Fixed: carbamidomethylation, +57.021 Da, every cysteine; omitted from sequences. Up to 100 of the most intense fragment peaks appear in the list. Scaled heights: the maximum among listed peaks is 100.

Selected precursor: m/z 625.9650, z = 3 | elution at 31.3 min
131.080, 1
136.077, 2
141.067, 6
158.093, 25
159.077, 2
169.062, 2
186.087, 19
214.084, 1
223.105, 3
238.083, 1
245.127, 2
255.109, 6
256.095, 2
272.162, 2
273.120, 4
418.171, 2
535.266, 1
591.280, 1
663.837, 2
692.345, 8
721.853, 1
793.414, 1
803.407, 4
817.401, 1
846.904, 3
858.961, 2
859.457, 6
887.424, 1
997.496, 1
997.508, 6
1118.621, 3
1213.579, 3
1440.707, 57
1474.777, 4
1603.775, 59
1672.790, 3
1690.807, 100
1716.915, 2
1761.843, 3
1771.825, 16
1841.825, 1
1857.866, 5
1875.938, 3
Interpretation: NASYGGLTDYQFMRPR
Chance of being right: 99%
Calculated mass: 1874.8734 Da; Precursor error: -0.1 ppm; Explained intensity: 83%; Bond coverage: 8 of 15; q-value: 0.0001; From protein: Methylenetetrahydrofolate reductase (CEY00_Acc00387, A0A2R6S0G5); Measured neutral mass: 1874.873 Da; Residues whose order the peaks leave open: T8-D9, Y10-R16
Fragment ions: {"y7": 997.508, "y9 +TD": 1213.579, "y10++ +L": 663.837, "y11++ +G": 692.345, "y12 +G": 1440.707, "y13 +Y": 1603.775, "y13+++": 535.266, "y14 +S": 1690.807, "y15 +A": 1761.843, "b2 +NA": 186.087, "b3 +S": 273.120, "y14-H2O": 1672.790, "b2-NH3": 169.062, "b3-H2O": 255.109, "b3-NH3": 256.095, "b4-H2O": 418.171, "a2": 158.093, "a3": 245.127, "int(AS-CO)": 131.080, "int(AS-H2O)": 141.067, "int(AS)": 159.077, "int(GLT)": 272.162, "imm Y": 136.077}

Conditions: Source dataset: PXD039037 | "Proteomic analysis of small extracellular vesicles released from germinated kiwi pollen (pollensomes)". Taxon: Actinidia chinensis. Sample details: material: extracellular vesicles from pollen; treatment: germinated pollen; medium: germination medium (10% sucrose, boric acid, calcium nitrate). Digestion was done with trypsin. Instrument | TripleTOF 6600.